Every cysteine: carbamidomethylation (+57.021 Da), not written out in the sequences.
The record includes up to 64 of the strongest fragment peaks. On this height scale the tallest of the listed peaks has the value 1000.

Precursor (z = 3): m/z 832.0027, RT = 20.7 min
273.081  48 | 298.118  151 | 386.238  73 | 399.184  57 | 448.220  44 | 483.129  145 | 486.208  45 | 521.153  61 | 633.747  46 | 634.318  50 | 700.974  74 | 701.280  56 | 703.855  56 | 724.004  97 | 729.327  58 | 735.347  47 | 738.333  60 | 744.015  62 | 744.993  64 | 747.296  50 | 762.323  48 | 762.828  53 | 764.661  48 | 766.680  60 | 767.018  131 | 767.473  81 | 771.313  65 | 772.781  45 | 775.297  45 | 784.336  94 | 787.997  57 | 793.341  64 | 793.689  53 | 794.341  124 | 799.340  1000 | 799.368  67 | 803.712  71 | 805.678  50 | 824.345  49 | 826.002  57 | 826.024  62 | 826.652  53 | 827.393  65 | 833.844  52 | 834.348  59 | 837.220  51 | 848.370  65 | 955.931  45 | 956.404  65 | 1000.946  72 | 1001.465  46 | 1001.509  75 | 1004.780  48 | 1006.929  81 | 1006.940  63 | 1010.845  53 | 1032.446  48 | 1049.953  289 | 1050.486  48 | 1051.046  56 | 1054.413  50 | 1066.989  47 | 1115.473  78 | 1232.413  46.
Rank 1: S[+79.9663]PMSTNSSVHTGS[+79.9663]DVEQDAEKK
Match confidence: moderate
Alternative assignments: S[+79.9663]PMSTNSSVHT[+79.9663]GSDVEQDAEKK - very weak
Positional isomers that this scan does not fully resolve.
Protein match: MYND-type zinc finger-containing chromatin reader ZMYND8 (ZMYND8, Q9ULU4); Residues: 432-453; Neutral mass: 2492.986 Da
Peak assignments, assuming the first:
m/z 386.238: y3-18
m/z 483.129: b4
m/z 486.208: b5-98
m/z 633.747: b12(2+)
m/z 762.323: y13(2+)
m/z 762.828: y13(2+) 13C
m/z 799.340: prec-98(3+)
m/z 826.002: prec-18(3+)
m/z 1049.953: y19(2+)
m/z 1115.473: y20(2+)

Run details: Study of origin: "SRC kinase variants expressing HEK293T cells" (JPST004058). The origin of the sample is Homo sapiens. The sample: strain: HEK293T; material: cell lysate; extract: TiO2 phosphopeptide enrichment. The proteins were cleaved with trypsin.